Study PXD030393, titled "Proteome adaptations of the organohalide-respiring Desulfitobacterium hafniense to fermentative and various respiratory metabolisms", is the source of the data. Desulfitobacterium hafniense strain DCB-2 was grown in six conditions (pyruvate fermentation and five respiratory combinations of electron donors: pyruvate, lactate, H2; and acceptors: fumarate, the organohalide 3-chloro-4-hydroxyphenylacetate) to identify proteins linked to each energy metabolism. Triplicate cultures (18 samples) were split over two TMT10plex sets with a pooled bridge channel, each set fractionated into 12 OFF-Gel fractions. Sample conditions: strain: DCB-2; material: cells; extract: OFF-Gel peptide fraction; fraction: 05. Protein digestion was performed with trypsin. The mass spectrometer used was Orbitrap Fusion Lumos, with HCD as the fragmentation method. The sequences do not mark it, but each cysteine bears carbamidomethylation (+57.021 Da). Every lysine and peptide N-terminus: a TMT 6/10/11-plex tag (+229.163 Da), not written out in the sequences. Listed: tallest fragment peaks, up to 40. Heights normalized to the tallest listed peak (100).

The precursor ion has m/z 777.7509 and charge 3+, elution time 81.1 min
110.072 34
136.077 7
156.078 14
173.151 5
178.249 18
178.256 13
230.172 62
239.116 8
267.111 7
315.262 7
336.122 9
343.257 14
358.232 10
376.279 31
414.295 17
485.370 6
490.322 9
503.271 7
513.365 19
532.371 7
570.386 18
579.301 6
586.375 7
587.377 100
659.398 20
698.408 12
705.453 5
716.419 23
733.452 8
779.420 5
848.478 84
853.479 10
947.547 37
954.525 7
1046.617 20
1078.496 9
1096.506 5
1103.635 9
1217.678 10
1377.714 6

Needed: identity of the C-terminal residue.
K, lysine.

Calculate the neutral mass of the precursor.
2330.231 Da = 3 × (m/z − 1.00728).

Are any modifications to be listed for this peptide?
No modification to report.

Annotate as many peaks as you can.
imm. H (110.07) | imm. Y (136.08) | tag ion (230.17) | int. TH (239.12) | int. HE (267.11) | a1 (315.26) | int. GYD (336.12) | b1 (343.26) | y1 (376.28) | b2 (414.30) | a3 (485.37) | y2 (490.32) | b3 (513.37) | b4 (570.39) | y3 (587.38) | y4-18 (698.41) | a5 (705.45) | y4 (716.42) | b5 (733.45) | b6 (848.48) | y5 (853.48) | b7 (947.55) | y6 (954.53) | b8 (1046.62) | b9 (1103.64) | b10 (1217.68) | b11 (1377.71)

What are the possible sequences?
LAVGYDVVGNCTHEPNK
Match probability: 99%

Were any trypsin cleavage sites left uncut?
Count: 0.

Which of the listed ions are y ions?
y1, y2, y3, y4, y5 and y6.

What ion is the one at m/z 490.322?
m/z 490.322 is assigned as y2, that is, the last 2 residues (NK), charge 1+.

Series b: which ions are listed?
b1, b2, b3, b4, b5, b6, b7, b8, b9, b10 and b11.